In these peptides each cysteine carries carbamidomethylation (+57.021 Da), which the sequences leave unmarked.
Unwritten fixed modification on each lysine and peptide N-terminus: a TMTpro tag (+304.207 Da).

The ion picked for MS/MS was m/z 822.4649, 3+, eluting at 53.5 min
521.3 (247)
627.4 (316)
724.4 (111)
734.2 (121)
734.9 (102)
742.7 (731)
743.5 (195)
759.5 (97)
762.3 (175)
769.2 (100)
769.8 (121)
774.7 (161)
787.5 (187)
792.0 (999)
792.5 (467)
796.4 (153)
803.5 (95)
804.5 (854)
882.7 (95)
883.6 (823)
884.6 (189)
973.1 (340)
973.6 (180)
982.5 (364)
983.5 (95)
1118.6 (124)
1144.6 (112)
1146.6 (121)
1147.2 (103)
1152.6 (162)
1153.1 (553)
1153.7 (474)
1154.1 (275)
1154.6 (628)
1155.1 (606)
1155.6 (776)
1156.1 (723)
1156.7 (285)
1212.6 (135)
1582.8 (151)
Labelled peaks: {"y2 +KK": 883.6, "y4 +RD": 1154.6, "y5++ +V": 627.4, "y7++ +TE": 742.7, "y11++": 973.1, "b2 +TD": 521.3, "b4 +FQ": 796.4, "b6 +AD": 982.5, "b8 +TE": 1212.6, "b11 +VRD": 1582.8, "b11++": 792.0, "y2 isotope": 884.6, "b6 isotope": 983.5}
Matches:
  TDFQADTEVRDKK (prob. 0.99)
Modifications: only the fixed ones; Chemical formula: C89[13C]21H180N22[15N]6O34; Calculated mass: 2464.3743 Da; Matched intensity: 41%; Bond coverage: 6 of 12; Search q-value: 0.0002

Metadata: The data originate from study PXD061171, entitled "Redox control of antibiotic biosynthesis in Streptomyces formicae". Sample origin: Streptomyces formicae. Sample details: material: whole-cell biomass; medium: SFM agar; time: 5 days growth. Digestion was done with trypsin. Instrument: Orbitrap Eclipse, CID. Fragments were measured at unit resolution, so match them within 0.5 m/z.